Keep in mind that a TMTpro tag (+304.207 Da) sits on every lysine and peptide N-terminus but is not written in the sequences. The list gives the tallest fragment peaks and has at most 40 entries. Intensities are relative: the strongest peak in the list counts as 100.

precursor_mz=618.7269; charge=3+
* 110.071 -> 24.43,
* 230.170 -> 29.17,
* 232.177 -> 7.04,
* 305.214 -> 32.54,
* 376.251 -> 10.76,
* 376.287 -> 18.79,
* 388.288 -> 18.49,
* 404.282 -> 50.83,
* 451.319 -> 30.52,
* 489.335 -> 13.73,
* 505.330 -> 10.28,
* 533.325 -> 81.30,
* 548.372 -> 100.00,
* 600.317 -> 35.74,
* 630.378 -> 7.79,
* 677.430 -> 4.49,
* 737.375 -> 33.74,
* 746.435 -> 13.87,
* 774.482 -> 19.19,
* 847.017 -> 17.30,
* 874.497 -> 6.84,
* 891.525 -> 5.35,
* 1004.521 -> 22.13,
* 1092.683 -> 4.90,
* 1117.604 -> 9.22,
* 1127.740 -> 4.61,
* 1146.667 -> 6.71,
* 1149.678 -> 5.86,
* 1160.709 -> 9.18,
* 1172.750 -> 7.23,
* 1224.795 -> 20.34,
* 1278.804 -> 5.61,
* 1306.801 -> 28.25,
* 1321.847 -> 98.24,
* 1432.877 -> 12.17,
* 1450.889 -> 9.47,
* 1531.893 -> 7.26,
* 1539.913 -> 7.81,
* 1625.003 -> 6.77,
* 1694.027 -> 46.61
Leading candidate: VEPPFKPK (99%)
Modified residues: only the fixed ones; Share of listed intensity explained: 61%; Protein: Protein kinase C delta type (Prkcd, P28867); Protein positions: 614-621; Protein's organism: Mus musculus; Neutral mass: 1853.159 Da; Residues the ladder does not order: none
What each peak is: 305.214 -> cleaved tag, 376.287 -> a1, 404.282 -> b1, 451.319 -> y1, 505.330 -> a2, 533.325 -> b2, 548.372 -> y2, 630.378 -> b3, 677.430 -> PFK internal, 774.482 -> PPFK internal, 874.497 -> b5, 1127.740 -> y4, 1224.795 -> y5, 1278.804 -> a6, 1306.801 -> b6, 1321.847 -> y6, 1432.877 -> y7-H2O, 1450.889 -> y7

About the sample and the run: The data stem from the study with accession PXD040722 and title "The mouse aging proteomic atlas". Source organism: Mus musculus. Experimental condition: strain: C57BL/6J; genotype: wild type; mixed in run: ages 6, 15, 24 and 30 months. Proteins were subjected to digestion with trypsin. Mass spectrometer used: Orbitrap Fusion Lumos.